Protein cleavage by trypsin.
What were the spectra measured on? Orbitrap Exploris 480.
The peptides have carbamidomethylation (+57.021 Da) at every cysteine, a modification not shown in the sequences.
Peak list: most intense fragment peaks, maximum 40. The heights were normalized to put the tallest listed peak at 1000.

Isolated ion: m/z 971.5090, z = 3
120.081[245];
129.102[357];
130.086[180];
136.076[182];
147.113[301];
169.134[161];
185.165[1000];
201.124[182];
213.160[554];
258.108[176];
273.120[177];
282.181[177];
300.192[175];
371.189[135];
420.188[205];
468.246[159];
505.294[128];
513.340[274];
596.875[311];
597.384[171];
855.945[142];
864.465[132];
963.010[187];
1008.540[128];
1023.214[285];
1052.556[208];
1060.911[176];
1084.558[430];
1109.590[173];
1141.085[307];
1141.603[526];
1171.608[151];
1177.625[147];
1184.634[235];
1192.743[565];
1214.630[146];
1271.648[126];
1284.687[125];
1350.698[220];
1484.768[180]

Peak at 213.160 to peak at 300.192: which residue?
The step is 87.032; serine (S) has residue mass 87.032 and matches it.

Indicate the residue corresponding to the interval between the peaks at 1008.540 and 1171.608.
The residue mass of tyrosine (Y) is 163.063, which matches the gap of 163.068.

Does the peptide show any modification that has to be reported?
Yes. To report: oxidation on M19.

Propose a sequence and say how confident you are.
VLSANFINEAQLQAELYKM[Oxidation]DLTGSLK
P(correct): 0.99

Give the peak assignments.
185.165 a2 | 213.160 b2 | 1084.558 y19²⁺ | 129.102 y1-H2O | 1141.085 y20²⁺ | 147.113 y1 | 120.081 Imm-F | 1350.698 y24²⁺ | 1052.556 y19-CH4SO²⁺ | 420.188 SANF internal | 963.010 y17²⁺ | 136.076 Imm-Y | 201.124 LS internal | 1484.768 y13 | 130.086 y1-NH3 | 282.181 b3-H2O | 273.120 SAN internal | 300.192 b3 | 468.246 b5-NH3 | 1171.608 y10 | 1214.630 y21²⁺ | 1008.540 y9 | 505.294 y5 | 1271.648 y22²⁺ | 1284.687 y11

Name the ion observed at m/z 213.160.
m/z 213.160 is b2: the first 2 residues (VL), charge 1+.

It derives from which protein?
Vitellogenin domain-containing protein (apobb.1, A0A8C4GX89), residues 1697 to 1722.